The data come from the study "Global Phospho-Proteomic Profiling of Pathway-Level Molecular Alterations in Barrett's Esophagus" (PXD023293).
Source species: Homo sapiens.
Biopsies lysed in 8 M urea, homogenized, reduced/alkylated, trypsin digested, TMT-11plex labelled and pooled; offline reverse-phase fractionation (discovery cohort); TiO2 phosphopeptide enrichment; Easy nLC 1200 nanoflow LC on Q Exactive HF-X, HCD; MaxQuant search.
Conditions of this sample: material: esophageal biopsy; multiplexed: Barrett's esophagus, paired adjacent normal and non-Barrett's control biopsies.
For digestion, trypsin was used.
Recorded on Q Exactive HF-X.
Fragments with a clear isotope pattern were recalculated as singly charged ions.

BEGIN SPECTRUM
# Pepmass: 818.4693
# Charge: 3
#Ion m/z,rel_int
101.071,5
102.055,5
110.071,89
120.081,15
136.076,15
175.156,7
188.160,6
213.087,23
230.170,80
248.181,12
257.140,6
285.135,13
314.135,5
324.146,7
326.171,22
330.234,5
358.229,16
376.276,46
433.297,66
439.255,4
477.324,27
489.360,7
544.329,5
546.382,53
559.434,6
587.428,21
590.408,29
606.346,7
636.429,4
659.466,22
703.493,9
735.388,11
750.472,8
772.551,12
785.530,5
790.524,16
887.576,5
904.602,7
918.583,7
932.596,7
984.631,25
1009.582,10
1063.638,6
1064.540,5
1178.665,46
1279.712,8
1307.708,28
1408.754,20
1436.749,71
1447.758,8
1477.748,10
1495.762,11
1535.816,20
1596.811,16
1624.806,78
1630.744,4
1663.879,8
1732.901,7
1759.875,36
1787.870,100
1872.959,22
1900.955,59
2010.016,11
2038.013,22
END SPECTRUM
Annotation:
y1 +K(tmt): 376.276
y2 +T: 477.324
y3 +L: 590.408
y4 +I: 703.493
y5 +S: 790.524
y6 +Q: 918.583
b1 +(tmt)-K(tmt): 587.428
b3 +PT: 785.530
b4 +F: 932.596
b5 +M: 1063.638
b6 +D: 1178.665
b7 +E: 1307.708
b8 +E: 1436.749
b9 +V: 1535.816
b10 +Q: 1663.879
b11-H2O: 1732.901
a1: 559.434
a4: 904.602
a7: 1279.712
a8: 1408.754
Q immonium: 101.071
E immonium: 102.055
F immonium: 120.081
tag ion: 230.170
Candidate: (tmt)-K(tmt)PTFMDEEVQSILTK(tmt)
Assignment confidence: 0.99
Modified residues: a TMT 6/10/11-plex tag on the N-terminus, a TMT 6/10/11-plex tag on K1 and a TMT 6/10/11-plex tag on K15; Elemental formula: C102[13C]12H188N21[15N]3O32S; Calculated mass: 2452.3856 Da; Error: +0.2 ppm; Protein: Small ribosomal subunit protein mS22 (MRPS22, P82650); Protein positions: 67-81; Species: Homo sapiens; Order taken from the database: P2-T3